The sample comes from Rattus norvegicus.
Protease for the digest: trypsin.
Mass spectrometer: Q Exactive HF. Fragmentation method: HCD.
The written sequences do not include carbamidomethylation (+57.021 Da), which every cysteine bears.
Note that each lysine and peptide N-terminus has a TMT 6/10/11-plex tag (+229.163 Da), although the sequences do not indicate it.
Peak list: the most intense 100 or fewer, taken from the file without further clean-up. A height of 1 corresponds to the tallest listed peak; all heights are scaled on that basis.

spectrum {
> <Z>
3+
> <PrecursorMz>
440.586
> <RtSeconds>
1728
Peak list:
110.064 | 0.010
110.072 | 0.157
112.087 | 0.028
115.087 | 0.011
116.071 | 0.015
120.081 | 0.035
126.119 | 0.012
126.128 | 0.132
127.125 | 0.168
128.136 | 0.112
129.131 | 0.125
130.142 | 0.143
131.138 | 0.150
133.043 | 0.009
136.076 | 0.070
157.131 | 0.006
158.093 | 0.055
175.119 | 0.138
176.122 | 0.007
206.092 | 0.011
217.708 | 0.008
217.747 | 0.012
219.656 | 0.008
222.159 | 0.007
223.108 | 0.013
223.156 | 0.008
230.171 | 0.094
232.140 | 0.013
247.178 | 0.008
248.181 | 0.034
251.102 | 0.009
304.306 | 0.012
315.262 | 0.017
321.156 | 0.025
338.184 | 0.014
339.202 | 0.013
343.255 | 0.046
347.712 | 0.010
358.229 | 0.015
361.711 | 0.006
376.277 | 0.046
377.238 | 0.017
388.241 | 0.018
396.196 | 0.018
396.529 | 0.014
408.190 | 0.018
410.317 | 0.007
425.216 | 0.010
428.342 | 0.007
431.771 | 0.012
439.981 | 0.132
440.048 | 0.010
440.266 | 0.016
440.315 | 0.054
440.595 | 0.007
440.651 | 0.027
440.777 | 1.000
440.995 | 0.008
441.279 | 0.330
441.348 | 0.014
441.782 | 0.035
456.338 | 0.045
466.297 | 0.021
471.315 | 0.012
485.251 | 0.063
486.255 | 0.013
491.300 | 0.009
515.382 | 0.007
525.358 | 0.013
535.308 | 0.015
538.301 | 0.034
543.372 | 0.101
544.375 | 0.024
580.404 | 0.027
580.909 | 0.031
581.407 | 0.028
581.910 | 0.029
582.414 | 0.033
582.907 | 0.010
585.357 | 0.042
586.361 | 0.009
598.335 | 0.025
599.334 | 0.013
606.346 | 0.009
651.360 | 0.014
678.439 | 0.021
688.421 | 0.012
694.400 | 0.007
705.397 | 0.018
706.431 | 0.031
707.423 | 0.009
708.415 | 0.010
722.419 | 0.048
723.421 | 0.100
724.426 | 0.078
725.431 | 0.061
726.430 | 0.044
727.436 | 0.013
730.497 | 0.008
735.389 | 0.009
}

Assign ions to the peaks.
tag reporter at 127.125 | H immonium at 110.072 | tag reporter at 131.138 | tag reporter at 130.142 | y1 at 175.119 | tag reporter at 126.128 | tag reporter at 129.131 | tag reporter at 128.136 | whole tag at 230.171 | Y immonium at 136.076 | y3 at 485.251 | y1-NH3 at 158.093 | b4 at 722.419 | b3 at 585.357 | F immonium at 120.081 | R-NH3 immonium at 112.087 | y4 at 598.335 | y2-NH3 at 321.156 | b1 at 358.229 | y2 at 338.184 | y4 isotope at 599.334 | y3 isotope at 486.255 | b2 at 471.315 | tag reporter at 126.119 | b3 isotope at 586.361 | y5 at 735.389 | y1 isotope at 176.122 | b4^2 at 361.711

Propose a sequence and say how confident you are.
QINHIFYR
Probability correct: 99%

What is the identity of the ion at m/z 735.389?
That peak, m/z 735.389, is y5: the last 5 residues (HIFYR), charge 1+.

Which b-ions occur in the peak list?
b1, b2, b3 and b4.